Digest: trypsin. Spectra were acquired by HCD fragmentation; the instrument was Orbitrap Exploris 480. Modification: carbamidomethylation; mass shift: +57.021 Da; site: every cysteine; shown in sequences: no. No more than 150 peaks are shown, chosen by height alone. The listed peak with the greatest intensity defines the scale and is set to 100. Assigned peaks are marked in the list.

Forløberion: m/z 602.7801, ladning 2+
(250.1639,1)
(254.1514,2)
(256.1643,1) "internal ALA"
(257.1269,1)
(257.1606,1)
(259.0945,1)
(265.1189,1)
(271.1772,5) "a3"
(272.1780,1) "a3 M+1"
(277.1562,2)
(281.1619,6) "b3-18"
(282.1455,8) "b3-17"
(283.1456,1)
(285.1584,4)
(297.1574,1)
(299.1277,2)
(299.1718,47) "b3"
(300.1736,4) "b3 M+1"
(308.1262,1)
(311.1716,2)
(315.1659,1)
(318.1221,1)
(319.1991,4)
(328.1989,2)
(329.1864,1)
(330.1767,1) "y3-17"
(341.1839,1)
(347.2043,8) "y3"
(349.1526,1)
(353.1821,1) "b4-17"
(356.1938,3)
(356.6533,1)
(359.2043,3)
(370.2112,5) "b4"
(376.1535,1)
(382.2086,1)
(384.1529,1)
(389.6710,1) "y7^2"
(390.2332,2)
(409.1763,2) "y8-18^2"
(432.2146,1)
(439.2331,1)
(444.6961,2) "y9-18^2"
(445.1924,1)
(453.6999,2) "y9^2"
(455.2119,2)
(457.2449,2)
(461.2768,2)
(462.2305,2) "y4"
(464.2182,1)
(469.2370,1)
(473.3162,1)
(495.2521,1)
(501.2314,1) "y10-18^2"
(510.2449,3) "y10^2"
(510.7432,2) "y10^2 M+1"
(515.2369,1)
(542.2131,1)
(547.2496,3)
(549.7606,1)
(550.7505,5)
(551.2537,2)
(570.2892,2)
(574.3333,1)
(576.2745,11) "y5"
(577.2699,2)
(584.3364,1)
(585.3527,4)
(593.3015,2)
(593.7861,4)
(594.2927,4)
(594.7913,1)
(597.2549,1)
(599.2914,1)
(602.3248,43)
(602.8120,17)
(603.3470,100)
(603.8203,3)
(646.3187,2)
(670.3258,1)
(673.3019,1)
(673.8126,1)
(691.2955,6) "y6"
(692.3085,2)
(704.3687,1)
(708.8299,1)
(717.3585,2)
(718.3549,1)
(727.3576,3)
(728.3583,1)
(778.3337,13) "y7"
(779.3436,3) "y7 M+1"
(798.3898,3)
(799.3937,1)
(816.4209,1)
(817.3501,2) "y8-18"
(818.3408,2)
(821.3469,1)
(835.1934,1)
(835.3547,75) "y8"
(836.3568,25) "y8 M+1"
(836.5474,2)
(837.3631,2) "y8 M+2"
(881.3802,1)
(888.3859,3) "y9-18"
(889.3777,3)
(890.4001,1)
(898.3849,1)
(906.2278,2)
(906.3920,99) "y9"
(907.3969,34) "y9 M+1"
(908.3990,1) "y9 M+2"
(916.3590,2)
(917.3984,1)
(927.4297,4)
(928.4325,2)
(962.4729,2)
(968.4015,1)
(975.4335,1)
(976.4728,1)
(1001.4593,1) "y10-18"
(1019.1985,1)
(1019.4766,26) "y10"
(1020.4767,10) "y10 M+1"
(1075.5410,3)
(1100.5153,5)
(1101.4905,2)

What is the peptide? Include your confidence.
{"NALAGSDNDTAR": "99%"}

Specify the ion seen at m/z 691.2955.
The peak at m/z 691.2955 comes from y6, that is, the last 6 residues (DNDTAR), charge 1+.

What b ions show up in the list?
b3 and b4.

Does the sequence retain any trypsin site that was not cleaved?
None present.